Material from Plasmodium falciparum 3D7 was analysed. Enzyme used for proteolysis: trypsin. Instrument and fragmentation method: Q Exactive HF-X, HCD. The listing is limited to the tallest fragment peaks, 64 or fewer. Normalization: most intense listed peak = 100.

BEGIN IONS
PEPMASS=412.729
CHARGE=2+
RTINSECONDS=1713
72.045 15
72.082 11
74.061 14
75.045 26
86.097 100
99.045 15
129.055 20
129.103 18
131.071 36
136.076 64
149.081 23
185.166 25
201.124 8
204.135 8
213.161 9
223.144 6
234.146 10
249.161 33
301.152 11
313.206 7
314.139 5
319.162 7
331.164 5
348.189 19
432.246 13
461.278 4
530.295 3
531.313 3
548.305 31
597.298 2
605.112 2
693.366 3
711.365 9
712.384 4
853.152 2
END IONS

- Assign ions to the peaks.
  y2 +SK	234.15
y3 +N	348.19
y4 +I	461.28
y5 +S	548.31
y6 +Y	711.37
y1-18	129.10
y3-17	331.16
y5-18	530.30
y6-18	693.37
a2	249.16
internal-SI	201.12
imm(L/I)	86.10
imm(Y)	136.08

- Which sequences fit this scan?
  LYSINSK
Confidence in the match: very high

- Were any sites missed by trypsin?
  No site was missed.

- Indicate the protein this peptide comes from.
  Uncharacterized protein (PF3D7_0813400, C0H4U5), residues 371 to 377.